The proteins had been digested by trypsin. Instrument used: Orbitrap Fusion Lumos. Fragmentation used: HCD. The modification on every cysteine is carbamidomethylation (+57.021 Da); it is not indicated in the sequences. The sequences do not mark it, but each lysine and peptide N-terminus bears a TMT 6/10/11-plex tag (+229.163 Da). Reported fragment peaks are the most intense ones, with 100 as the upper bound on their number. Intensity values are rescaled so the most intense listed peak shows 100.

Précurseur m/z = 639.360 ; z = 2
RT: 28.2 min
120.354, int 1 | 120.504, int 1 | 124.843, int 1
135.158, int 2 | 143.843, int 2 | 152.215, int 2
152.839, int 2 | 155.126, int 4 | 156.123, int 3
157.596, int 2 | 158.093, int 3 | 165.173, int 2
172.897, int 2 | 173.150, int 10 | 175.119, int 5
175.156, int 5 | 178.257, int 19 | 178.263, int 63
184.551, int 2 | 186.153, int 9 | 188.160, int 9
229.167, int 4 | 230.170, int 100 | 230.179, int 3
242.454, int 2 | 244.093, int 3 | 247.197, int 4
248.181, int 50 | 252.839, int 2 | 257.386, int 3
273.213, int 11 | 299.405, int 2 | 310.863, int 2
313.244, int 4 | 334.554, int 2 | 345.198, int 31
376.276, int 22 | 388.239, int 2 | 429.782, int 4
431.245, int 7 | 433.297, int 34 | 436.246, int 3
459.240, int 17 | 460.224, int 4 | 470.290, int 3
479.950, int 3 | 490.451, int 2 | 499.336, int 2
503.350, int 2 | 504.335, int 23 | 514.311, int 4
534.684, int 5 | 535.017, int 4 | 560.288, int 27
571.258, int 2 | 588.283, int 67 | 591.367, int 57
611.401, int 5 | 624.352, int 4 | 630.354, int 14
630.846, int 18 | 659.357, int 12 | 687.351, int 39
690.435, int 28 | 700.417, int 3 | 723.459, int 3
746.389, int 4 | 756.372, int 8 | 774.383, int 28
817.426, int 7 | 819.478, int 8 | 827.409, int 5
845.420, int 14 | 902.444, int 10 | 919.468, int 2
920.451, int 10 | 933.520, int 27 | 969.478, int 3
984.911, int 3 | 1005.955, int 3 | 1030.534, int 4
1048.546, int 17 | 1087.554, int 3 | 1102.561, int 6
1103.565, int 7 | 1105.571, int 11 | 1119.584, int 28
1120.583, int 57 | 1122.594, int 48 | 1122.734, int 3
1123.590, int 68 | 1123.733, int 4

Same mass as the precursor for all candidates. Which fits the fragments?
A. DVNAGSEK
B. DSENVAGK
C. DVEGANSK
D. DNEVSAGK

DNEVSAGK, listed as D. Count the b and y ions that match: 4 for A, 8 for B, 4 for C and 14 for D.

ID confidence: 99%
Interpreted peaks: cleaved tag = 230.17; int(NE) = 244.09; b1 = 345.20; y1 = 376.28; a2 = 431.25; y2 = 433.30; b2 = 459.24; y3 = 504.34; a3 = 560.29; b3-NH3 = 571.26; b3 = 588.28; y4 = 591.37; precursor-H2O^2+ = 630.35; precursor-NH3^2+ = 630.85; a4 = 659.36; b4 = 687.35; y5 = 690.44; a5 = 746.39; b5-H2O = 756.37; b5 = 774.38; a6 = 817.43; y6 = 819.48; b6-H2O = 827.41; b6 = 845.42; b7 = 902.44; y7 = 933.52